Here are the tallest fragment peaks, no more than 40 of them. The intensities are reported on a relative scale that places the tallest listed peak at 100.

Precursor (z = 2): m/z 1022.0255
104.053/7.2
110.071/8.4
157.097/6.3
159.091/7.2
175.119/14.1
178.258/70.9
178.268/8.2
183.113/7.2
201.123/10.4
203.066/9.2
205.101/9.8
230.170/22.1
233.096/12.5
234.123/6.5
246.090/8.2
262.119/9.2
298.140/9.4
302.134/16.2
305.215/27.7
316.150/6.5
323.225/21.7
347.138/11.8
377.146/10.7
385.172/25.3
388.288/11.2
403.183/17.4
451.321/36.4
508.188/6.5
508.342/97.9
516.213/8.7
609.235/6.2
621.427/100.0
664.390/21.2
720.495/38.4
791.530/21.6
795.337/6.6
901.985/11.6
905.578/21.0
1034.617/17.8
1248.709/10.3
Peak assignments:
y1	451.32
y2	508.34
y3	621.43
y4	720.50
y5	791.53
y6	905.58
y7	1034.62
y9	1248.71
b2	203.07
b3	302.13
b4	403.18
b7	795.34
b4-H2O	385.17
b5-H2O	516.21
internal-VT-H2O	183.11
internal-VT	201.12
internal-TM-CO	205.10
internal-TM	233.10
internal-NF-CO	234.12
internal-MN	246.09
internal-NF	262.12
internal-DVT-H2O	298.14
internal-DVT	316.15
internal-TMN	347.14
internal-NFD	377.15
internal-MNFD	508.19
M immonium	104.05
cleaved tag	305.22
Rank 1: SDVTMNFDVENAVLGK[TMTpro]
Reliability: very strong, 99%
Other candidates: -
PTMs: a TMTpro tag on K16; Matched intensity: 73%; Bonds covered: 11 of 15; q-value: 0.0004; Protein: Coagulation factor XIII A chain (F13a1, Q8BH61); Residues: 517-532; Taxon: Mus musculus

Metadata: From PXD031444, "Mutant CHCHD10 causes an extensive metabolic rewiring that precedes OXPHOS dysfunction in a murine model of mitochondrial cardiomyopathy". Origin (species): Mus musculus. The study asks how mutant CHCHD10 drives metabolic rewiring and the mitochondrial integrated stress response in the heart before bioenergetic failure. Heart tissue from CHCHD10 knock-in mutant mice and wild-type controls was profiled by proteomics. The sample: material: heart. The enzyme used for digestion was trypsin. Instrument used: Orbitrap Fusion Lumos. Fragmentation used: HCD.